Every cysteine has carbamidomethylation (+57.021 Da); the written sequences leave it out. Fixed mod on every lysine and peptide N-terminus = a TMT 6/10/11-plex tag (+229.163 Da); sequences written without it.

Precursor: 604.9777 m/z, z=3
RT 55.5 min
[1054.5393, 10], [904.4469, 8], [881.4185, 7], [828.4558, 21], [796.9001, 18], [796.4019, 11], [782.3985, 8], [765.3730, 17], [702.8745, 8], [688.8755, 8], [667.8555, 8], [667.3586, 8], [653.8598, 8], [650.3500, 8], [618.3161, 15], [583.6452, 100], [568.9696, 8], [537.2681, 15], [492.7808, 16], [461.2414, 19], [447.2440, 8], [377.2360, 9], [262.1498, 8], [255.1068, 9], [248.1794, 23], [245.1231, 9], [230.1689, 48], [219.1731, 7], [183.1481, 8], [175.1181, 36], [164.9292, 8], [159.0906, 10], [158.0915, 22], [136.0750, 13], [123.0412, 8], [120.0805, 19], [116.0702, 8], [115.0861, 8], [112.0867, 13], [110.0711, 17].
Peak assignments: 175.1181 y(1), 262.1498 y(2), 377.2360 b(1), 537.2681 b(2), 650.3500 b(3), 765.3730 b(4), 461.2414 b(5)++, 667.3586 b(9)++, 702.8745 b(10)++, 158.0915 y(1)-NH3, 245.1231 y(2)-NH3, 618.3161 y(6)-CH4SO, 828.4558 y(8)-CH4SO, 904.4469 b(5)-NH3, 583.6452 p-CH4SO+++, 112.0867 immonium R-NH3, 120.0805 immonium F, 230.1689 intact tag, 667.8555 b(9)++ isotope
Sequence: FCLDRPLTTAM[Oxidation]SR (99%)
Modified residues: oxidation on M11
Molecular formula: C74[13C]4H130N21[15N]O23S2
Mass error: -6.2 ppm
Share of listed intensity explained: 64%
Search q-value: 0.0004
Taxon: Mus musculus
Measured neutral mass: 1811.911 Da

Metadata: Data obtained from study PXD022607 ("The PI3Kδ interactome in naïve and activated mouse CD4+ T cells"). The specimen is from Mus musculus. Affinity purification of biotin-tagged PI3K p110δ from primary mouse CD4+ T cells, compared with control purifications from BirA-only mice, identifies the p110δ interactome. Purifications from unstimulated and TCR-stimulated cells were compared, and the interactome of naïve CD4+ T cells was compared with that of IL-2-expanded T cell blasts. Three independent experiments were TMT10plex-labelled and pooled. Streptavidin pull-down of p110δ-AviTag or control from lysates; in-gel trypsin digestion; TMT10plex labelling; high-pH reversed-phase fractionation; nLC-MS/MS on Q Exactive Plus with HCD. Experimental condition: material: CD4+ T cell blasts; extract: streptavidin affinity purification; mixed: p110δ-AviTag vs control pull-down, unstimulated vs TCR-stimulated. Digested with trypsin. Instrument: Q Exactive Plus (fragmentation by HCD).